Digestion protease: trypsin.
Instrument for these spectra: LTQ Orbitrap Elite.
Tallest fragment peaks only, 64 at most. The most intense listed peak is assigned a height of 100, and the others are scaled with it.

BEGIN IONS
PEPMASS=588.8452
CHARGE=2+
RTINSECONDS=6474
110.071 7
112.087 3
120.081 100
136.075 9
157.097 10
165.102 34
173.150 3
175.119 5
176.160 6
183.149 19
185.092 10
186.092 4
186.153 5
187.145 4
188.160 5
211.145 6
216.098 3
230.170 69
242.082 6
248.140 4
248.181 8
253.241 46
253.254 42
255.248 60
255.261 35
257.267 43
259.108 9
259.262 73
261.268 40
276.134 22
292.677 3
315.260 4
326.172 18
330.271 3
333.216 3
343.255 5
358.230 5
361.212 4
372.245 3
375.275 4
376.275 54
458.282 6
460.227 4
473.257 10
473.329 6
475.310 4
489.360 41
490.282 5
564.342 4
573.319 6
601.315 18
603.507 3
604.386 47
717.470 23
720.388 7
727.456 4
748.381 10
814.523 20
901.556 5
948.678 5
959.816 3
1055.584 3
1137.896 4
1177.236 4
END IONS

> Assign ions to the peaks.
y1+ +K[TMT6plex] 376.275, y2+ +I 489.360, y3+ +D 604.386, y4+ +I 717.470, y5+ +P 814.523, y6+ +S 901.556, b2+ +FQ 276.134, b2-NH3+ 259.108, a2+ 248.140, internal-PID 326.172, imm(F) 120.081, tag ion 230.170

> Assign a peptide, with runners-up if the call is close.
FQSPIDIK[TMT6plex]
How sure: near certain

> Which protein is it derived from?
carbonic anhydrase (MGAL_10B080306, A0A8B6EZE4), residues 50 to 57; number of other genes with the same peptide: 1.

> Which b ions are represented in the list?
b2.